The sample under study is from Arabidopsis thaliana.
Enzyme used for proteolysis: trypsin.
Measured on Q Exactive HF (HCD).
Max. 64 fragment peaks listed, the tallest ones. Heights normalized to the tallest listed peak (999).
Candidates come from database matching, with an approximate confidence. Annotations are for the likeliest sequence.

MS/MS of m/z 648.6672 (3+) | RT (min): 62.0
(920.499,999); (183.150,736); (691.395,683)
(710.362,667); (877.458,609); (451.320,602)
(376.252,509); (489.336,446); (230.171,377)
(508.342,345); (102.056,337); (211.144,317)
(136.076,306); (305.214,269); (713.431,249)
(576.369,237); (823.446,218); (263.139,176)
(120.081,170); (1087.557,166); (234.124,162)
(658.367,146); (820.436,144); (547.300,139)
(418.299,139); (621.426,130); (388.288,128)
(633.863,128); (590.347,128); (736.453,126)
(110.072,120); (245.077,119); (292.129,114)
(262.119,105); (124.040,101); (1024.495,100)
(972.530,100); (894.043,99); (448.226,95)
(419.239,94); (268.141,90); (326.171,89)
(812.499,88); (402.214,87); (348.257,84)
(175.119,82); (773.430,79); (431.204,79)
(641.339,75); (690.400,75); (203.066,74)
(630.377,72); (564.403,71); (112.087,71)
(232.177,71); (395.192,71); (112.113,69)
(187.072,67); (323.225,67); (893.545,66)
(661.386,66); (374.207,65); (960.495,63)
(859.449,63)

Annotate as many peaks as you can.
263.139 y_2 +PF
419.239 y_3 +R
547.300 y_4 +Q
710.362 y_5 +Y
823.446 y_6 +I
920.499 y_7 +P
376.252 b_1 +[+304.2071]-A
489.336 b_2 +I
576.369 b_3 +S
691.395 b_4 +D
820.436 b_5 +E
877.458 b_6 +G
1024.495 b_7 +M[+15.9949]
402.214 y_3-NH3
859.449 b_6-H2O
960.495 b_7-CH4SO
348.257 a_1
183.150 int(PI-CO)
187.072 int(EG)
203.066 int(SD)
211.144 int(PI)
245.077 int(DE)
292.129 int(YQ)
374.207 int(PIY)
658.367 int(PIYQR)
102.056 imm. E
112.087 imm. R-NH3
120.081 imm. F
136.076 imm. Y
305.214 tag ion

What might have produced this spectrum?
[+304.2071]-AISDEGM[+15.9949]PIYQRPF, 0.99